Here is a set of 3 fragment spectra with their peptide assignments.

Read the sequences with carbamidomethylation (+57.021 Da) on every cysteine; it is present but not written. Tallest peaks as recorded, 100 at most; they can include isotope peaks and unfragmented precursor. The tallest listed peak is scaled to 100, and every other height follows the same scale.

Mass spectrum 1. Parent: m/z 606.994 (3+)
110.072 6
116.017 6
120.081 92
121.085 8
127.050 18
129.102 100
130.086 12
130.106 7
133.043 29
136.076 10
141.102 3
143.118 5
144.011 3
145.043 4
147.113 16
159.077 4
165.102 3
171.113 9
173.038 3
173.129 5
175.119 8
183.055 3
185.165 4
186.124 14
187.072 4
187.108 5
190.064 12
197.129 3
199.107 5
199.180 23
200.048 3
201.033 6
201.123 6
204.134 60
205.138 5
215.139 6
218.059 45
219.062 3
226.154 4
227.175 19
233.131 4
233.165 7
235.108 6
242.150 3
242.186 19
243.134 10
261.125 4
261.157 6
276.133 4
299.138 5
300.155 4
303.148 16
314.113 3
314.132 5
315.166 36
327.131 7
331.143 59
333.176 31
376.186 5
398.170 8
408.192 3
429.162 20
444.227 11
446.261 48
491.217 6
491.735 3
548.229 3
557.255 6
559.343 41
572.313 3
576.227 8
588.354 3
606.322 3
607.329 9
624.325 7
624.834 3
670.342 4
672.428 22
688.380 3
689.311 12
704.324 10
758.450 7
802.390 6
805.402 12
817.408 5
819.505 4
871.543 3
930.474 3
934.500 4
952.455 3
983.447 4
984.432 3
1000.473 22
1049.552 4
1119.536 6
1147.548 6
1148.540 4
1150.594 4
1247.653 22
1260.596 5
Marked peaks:
147.113: y1
204.134: y2
333.176: y3
446.261: y4
559.343: y5
672.428: y6
819.505: y7
1049.552: y9
1150.594: y10
1247.653: y11
624.325: y11^2
688.380: y12^2
218.059: b2
331.143: b3
444.227: b4
1000.473: b9
1147.548: b10
129.102: y1-H2O
130.086: y1-NH3
186.124: y2-H2O
187.108: y2-NH3
315.166: y3-H2O
200.048: b2-H2O
983.447: b9-NH3
491.735: b9-H2O^2
133.043: a1
190.064: a2
303.148: a3
143.118: int GI-CO
159.077: int EG-CO
171.113: int GI
187.072: int EG
199.107: int PT
199.180: int IL-CO
215.139: int LE-CO
226.154: int KP
227.175: int IL
233.165: int FL-CO
242.186: int LK
243.134: int LE
261.157: int FL
300.155: int LEG
314.132: int PTD
376.186: int DFL
429.162: int PTDD
491.217: int DDFL
576.227: int PTDDF
689.311: int PTDDFL
120.081: imm(F)
121.085: imm(F) 13C
130.106: y1-H2O 13C
205.138: y2 13C
219.062: b2 13C
Plausible peptides:
1. CGILKPTDDFLILEGK (confident)
Intensity explained: 79%
Backbone bonds with an ion: 13 of 15

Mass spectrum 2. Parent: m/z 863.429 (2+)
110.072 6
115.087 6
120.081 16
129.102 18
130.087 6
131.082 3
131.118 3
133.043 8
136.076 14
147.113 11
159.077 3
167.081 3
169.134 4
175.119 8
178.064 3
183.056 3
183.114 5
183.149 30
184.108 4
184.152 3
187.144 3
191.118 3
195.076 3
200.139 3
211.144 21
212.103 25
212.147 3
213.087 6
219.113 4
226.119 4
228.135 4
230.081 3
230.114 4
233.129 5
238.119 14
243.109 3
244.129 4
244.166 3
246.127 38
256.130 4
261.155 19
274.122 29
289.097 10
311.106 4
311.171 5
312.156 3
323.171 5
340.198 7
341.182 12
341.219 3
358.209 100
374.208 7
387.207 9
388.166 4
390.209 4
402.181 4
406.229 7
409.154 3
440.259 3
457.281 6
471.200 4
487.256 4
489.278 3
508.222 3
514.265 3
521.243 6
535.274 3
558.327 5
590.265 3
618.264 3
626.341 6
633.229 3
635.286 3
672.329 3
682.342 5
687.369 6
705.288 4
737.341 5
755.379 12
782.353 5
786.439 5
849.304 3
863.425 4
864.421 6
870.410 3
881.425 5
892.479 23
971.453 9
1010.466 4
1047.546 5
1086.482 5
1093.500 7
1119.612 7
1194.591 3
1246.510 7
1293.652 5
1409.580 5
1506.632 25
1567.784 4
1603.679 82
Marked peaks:
147.113: y1
261.155: y2
358.209: y3
457.281: y4
558.327: y5
687.369: y6
786.439: y7
1047.546: y9
1194.591: y10
1567.784: y13
159.077: b2
256.130: b3
129.102: y1-H2O
130.087: y1-NH3
244.129: y2-NH3
340.198: y3-H2O
341.182: y3-NH3
1293.652: y11-CH4SO
238.119: b3-H2O
514.265: b5-H2O
131.082: a2
228.135: a3
311.171: int VPN
374.208: int PLY
409.154: int M(ox)NF
508.222: int M(ox)NFV
521.243: int PLYM(ox)
635.286: int PLYM(ox)N
782.353: int PLYM(ox)NF
120.081: imm(F)
136.076: imm(Y)
Plausible peptides:
1. GTPLYM(ox)NFVETVPNK (confident)
Intensity explained: 36%
Backbone bonds with an ion: 11 of 14

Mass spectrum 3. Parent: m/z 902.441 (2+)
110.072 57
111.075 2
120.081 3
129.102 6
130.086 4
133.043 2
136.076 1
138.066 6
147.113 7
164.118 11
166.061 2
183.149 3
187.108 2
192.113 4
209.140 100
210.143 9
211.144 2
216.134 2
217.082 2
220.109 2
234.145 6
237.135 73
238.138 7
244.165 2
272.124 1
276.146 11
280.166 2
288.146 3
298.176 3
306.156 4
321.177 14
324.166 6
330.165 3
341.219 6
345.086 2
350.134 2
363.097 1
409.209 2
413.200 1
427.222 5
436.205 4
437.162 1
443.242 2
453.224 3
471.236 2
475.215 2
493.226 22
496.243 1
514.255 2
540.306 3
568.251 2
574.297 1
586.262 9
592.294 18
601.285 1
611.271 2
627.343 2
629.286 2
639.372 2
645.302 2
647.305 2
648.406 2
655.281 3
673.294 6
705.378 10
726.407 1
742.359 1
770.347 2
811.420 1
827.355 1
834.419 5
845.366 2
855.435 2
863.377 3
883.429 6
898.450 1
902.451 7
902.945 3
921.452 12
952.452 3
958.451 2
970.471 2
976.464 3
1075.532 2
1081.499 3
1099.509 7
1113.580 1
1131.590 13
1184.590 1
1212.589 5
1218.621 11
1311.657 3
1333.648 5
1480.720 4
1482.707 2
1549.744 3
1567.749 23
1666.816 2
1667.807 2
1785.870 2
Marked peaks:
147.113: y1
234.145: y2
321.177: y3
436.205: y4
493.226: y5
592.294: y6
705.378: y7
834.419: y8
921.452: y9
1131.590: y11
1218.621: y12
1333.648: y13
1480.720: y14
1567.749: y15
1666.816: y16
237.135: b2
324.166: b3
471.236: b4
586.262: b5
673.294: b6
770.347: b7
883.429: b8
970.471: b9
1099.509: b10
1212.589: b11
1311.657: b12
742.359: b14^2
129.102: y1-H2O
130.086: y1-NH3
216.134: y2-H2O
475.215: y5-H2O
1113.580: y11-H2O
1549.744: y15-H2O
306.156: b3-H2O
453.224: b4-H2O
568.251: b5-H2O
655.281: b6-H2O
952.452: b9-H2O
1081.499: b10-H2O
209.140: a2
443.242: a4
645.302: a6
855.435: a8
1184.590: a11
183.149: int PI-CO
187.108: int VS
211.144: int PI
217.082: int SE
272.124: int VGD
280.166: int SPI-H2O
298.176: int SPI
330.165: int ISE
350.134: int SFD
413.200: int DSPI
427.222: int PISE
540.306: int PISEI
639.372: int PISEIV
110.072: imm(H)
120.081: imm(F)
111.075: imm(H) 13C
210.143: a2 13C
238.138: b2 13C
1667.807: y16 13C
Plausible peptides:
1. HVSFDSPISEIVGDSSK (confident)
Intensity explained: 84%
Backbone bonds with an ion: 16 of 16

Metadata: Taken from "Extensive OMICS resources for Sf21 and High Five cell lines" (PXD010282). The study covers Spodoptera frugiperda and Trichoplusia ni. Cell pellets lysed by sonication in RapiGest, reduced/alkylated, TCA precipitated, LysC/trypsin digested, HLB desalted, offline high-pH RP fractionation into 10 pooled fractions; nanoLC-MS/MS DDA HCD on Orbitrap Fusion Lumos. Peptides were produced with trypsin as the protease. Fragment peaks have been charge-reduced to 1+ wherever their charge could be determined.